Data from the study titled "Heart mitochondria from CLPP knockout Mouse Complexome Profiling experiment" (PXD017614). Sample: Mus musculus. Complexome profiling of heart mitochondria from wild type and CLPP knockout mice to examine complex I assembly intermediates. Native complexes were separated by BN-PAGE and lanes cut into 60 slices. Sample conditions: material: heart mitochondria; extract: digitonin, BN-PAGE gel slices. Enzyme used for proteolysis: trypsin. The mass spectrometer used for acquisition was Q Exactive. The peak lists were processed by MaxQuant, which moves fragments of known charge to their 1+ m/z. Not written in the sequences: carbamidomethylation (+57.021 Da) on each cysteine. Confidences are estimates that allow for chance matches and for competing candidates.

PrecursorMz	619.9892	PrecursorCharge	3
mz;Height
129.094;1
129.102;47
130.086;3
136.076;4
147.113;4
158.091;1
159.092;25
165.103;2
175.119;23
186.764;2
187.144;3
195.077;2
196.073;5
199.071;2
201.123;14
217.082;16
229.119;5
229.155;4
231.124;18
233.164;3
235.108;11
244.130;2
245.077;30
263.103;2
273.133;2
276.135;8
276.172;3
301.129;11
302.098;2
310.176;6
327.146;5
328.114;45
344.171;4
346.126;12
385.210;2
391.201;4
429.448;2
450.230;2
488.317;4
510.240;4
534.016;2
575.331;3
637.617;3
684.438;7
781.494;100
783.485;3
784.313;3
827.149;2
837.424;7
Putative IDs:
1. FKDIFQEIFDKHYK, probability 0.90
PTMs: none
Monoisotopic mass: 1856.9461 Da
Protein: Isocitrate dehydrogenase [NADP], mitochondrial (Idh2, P54071)
Position in protein: 262-275
Taxon: Mus musculus
Precursor neutral mass: 1856.946 Da
Order not shown by the fragments: F1-K2, I4-I8, F9-D10, K11-H12
Peak identities:
- 129.10: y1-H2O
- 837.42: y6
- 310.18: y2
- 136.08: Imm-Y
- 147.11: y1
- 391.20: b3
- 276.17: b2
- 130.09: y1-NH3
- 575.33: y4
- 244.13: b4-NH3 2+